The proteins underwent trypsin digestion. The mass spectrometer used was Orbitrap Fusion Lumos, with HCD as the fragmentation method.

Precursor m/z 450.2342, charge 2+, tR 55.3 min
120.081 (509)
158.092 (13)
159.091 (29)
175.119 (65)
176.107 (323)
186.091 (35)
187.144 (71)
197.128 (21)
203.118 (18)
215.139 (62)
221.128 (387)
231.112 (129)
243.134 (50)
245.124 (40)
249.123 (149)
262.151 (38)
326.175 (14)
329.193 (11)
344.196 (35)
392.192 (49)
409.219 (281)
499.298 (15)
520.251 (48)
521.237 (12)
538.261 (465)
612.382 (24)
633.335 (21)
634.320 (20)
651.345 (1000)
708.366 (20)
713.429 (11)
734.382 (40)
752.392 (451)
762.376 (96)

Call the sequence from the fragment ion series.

A neutral mass of 898.454 Da follows from the precursor at m/z 450.2342 with charge 2+.

y ions: C-terminus first, starting mass water plus a proton (19.018):
y1 175.119: +156.101 = R
y2 262.151: +87.032 = S
y3 409.219: +147.068 = F
y4 538.261: +129.042 = E
y5 651.345: +113.084 = L/I
y6 752.392: +101.047 = T
Spacing between the final y ion and MH+: 147.07 = F

The peptide matched here is FTLEFSR; its mass is calculated as 898.455 Da. The steps do not tell L from I, so the letters chosen there are not shown by the ladders.

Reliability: 0.99
Labelled peaks:
y5	651.345
imm. F	120.081
y4	538.261
y6	752.392
a2	221.128
y3	409.219
b2	249.123
b2-H2O	231.112
internal TL-CO	187.144
y1	175.119
internal TL	215.139
internal LE	243.134
y3-NH3	392.192
y4-H2O	520.251
y6-H2O	734.382
y2-NH3	245.124
y2	262.151
b3-H2O	344.196
internal TL-H2O	197.128
y5-H2O	633.335
y5-NH3	634.320
y5^2	326.175
y1-NH3	158.092
y4-NH3	521.237